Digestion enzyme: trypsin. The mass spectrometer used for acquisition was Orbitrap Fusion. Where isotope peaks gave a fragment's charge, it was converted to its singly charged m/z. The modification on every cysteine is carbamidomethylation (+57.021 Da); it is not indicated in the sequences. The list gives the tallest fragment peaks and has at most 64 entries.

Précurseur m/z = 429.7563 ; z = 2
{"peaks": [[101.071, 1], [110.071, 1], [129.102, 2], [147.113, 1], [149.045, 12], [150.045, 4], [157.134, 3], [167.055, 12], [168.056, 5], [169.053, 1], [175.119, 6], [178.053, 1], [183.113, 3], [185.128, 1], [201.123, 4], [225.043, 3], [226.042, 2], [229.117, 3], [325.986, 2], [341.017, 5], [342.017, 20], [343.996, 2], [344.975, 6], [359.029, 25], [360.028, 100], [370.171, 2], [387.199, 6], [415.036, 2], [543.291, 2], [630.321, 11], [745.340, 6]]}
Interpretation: IAQLAGASK
Estimated confidence: probable, 90%
Calculated mass: 857.4971 Da
Precursor mass error: +1.1 ppm
Intensity explained: 4%
Bonds covered: 2 of 8
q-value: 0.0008
Matched peaks:
  157.13 a2
  129.10 y1-H2O
  185.13 b2
  101.07 Q immonium
  147.11 y1